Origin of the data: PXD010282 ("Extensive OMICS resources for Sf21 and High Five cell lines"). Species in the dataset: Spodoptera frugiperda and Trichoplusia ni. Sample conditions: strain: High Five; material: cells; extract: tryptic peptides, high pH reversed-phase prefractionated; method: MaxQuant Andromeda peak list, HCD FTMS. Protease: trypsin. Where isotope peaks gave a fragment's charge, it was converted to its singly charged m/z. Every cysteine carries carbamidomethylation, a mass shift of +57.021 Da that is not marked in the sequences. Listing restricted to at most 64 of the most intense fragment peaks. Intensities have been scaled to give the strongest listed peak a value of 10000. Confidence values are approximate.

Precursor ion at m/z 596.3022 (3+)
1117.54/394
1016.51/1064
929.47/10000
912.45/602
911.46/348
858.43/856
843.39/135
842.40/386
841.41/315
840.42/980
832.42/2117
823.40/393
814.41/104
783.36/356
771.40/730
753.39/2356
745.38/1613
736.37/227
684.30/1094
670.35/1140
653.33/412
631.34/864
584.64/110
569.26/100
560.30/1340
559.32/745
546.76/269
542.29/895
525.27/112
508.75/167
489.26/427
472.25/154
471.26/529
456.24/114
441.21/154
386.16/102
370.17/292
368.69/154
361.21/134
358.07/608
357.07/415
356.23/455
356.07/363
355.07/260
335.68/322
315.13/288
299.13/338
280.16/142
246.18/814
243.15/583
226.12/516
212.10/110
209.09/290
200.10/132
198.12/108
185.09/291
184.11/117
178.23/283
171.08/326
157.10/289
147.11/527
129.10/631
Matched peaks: 147.11 (y1 +K) | 246.18 (y2 +V) | 361.21 (y3 +D) | 489.26 (y4 +Q) | 560.30 (y5 +A) | 631.34 (y6 +A) | 745.38 (y7 +N) | 832.42 (y8 +S) | 929.47 (y9 +P) | 1016.51 (y10 +S) | 508.75 (y10 2+) | 1117.54 (y11 +T) | 243.15 (b2 +NK) | 356.23 (b3 +I) | 471.26 (b4 +D) | 542.29 (b5 +A) | 670.35 (b6 +Q) | 335.68 (b6 2+) | 771.40 (b7 +T) | 858.43 (b8 +S) | 129.10 (y1-H2O) | 814.41 (y8-H2O) | 911.46 (y9-H2O) | 912.45 (y9-NH3) | 456.24 (y9-H2O 2+) | 226.12 (b2-NH3) | 525.27 (b5-NH3) | 653.33 (b6-NH3) | 753.39 (b7-H2O) | 840.42 (b8-H2O) | 841.41 (b8-NH3) | 157.10 (internal SP-CO) | 185.09 (internal SP) | 200.10 (internal AQ) | 299.13 (internal PSN) | 315.13 (internal DAQ) | 370.17 (internal PSNA) | 441.21 (internal PSNAA)
Interpretation: NKIDAQTSPSNAAQDVK
How sure: 99%
Share of listed intensity explained: 82%
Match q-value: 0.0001
From protein: 25S rRNA (Cytosine-C(5))-methyltransferase nop2 (LOC113505801, A0A7E5WUC3)
Measured neutral mass: 1785.885 Da